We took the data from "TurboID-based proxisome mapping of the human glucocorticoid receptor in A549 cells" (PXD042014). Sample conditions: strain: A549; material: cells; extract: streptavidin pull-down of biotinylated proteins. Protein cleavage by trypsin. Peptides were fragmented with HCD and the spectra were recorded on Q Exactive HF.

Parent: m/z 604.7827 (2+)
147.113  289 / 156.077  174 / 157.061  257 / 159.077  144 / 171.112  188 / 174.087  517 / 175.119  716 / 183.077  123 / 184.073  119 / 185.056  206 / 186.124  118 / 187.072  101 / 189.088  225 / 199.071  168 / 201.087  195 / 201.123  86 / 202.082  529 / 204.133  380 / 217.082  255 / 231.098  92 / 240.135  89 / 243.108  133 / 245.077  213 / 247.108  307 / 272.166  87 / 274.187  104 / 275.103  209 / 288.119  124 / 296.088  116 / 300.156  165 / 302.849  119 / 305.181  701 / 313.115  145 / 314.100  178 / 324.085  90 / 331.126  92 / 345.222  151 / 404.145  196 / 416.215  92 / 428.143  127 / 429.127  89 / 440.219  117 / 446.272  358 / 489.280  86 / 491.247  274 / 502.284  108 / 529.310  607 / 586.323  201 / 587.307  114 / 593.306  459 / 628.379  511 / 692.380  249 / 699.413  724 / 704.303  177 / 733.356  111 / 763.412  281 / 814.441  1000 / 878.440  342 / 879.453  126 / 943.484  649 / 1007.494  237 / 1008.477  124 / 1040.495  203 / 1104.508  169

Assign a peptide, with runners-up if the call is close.
NSEDAVM[+15.9949]TAVR (99%)

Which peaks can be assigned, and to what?
175.119 y1
274.187 y2
345.222 y3
446.272 y4
593.306 y5
692.380 y6
763.412 y7
878.440 y8
202.082 b2
331.126 b3
529.310 y5-CH4SO
628.379 y6-CH4SO
699.413 y7-CH4SO
814.441 y8-CH4SO
943.484 y9-CH4SO
184.073 b2-H2O
185.056 b2-NH3
313.115 b3-H2O
314.100 b3-NH3
428.143 b4-H2O
429.127 b4-NH3
174.087 a2

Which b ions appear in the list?
b2 and b3.